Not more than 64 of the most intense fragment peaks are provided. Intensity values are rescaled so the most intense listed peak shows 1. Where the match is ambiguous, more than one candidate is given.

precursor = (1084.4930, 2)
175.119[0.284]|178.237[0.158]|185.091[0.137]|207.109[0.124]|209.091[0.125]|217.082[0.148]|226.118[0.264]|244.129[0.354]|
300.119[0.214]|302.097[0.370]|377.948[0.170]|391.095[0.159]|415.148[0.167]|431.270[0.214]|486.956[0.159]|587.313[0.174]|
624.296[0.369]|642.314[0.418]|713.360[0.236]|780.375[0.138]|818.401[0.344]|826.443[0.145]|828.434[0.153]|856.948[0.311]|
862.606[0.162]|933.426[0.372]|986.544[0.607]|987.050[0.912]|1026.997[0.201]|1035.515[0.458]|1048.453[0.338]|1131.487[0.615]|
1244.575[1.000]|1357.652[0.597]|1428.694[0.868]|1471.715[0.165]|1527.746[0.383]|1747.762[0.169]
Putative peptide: [Acetyl]-AADDKVAILT[Phospho]DDEEEQKR - high, 99%
Elemental formula: C86H143N24O39P
Theoretical neutral mass: 2166.9682 Da
Mass error: +1.5 ppm
Explained intensity: 63%
Cleavages seen: 9 of 17
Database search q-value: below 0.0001
Order taken from the database: A1-A2, K5-V6, A7-T10, Q16-K17
What each peak is:
* 175.12 = y1+
* 185.09 = b2+
* 244.13 = DK internal
* 300.12 = b3+
* 302.10 = ADD internal
* 415.15 = b4+
* 431.27 = y3+
* 624.30 = b6-H2O+
* 642.31 = b6+
* 818.40 = y6+
* 828.43 = y14-H3PO4++
* 933.43 = y7+
* 1035.52 = p-H3PO4++
* 1048.45 = y8+
* 1131.49 = y9-H3PO4+
* 1244.58 = y10-H3PO4+
* 1357.65 = y11-H3PO4+
* 1428.69 = y12-H3PO4+
* 1527.75 = y13-H3PO4+

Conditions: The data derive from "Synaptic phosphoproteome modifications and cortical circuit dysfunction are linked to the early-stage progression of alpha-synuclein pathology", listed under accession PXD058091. Sampled organism(s): Mus musculus. Sample conditions: strain: C57; material: sensorimotor cortex homogenate; treatment: alpha-synuclein preformed fibrils; time: 3 months post-injection; extract: phosphopeptide enrichment (PolyMAC). The protease used was trypsin. Tandem mass spectra were obtained on Orbitrap Fusion Lumos by means of HCD fragmentation.